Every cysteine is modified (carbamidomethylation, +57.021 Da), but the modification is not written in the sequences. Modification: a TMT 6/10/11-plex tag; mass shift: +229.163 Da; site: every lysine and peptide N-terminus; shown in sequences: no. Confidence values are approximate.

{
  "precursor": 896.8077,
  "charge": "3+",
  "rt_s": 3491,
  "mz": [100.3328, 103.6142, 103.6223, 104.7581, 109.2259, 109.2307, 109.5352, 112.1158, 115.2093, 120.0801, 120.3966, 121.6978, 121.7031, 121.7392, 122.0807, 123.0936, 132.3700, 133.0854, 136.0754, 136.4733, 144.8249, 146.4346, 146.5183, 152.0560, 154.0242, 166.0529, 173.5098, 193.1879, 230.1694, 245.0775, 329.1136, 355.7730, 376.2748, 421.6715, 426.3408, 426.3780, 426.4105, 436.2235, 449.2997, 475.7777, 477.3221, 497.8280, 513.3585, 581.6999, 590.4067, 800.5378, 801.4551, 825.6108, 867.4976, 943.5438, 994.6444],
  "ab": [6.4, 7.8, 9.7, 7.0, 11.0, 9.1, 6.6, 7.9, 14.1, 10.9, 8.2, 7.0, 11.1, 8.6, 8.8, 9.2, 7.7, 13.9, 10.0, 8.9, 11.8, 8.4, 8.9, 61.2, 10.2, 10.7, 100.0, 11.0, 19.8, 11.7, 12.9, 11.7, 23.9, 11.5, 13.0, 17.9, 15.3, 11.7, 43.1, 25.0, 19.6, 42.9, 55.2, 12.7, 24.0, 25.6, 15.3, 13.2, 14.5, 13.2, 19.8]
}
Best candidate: VALPEQT[Phospho]ASEEETPPPLLTK, 0.75 / VALPEQTAS[Phospho]EEETPPPLLTK, 0.10 / VALPEQTASEEET[Phospho]PPPLLTK, 0.05
Protein match: Apoptotic chromatin condensation inducer in the nucleus (ACIN1, Q9UKV3) | Residues: 402-421 | Measured neutral mass: 2687.401 Da
Peak assignments (first sequence): cleaved tag at 230.1694, y1 at 376.2748, y6(2+) at 449.2997, y2 at 477.3221, y7(2+) at 497.8280, b3 at 513.3585, y3 at 590.4067, y5 at 800.5378, y7 at 994.6444

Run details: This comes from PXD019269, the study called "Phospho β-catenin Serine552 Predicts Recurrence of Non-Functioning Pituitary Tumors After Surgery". Sample origin: Homo sapiens. Conditions of this sample: material: pituitary tumour tissue; clinical group: non-functioning pituitary tumour; extract: TiO2 phosphopeptide enrichment; tmt channels: non-invasive/non-recurrent (126), invasive (127, 129), recurrent (130); fraction: bRPLC fraction 4. Enzymatic digestion was performed using trypsin. The spectra come from LTQ Orbitrap, and fragmentation was by HCD.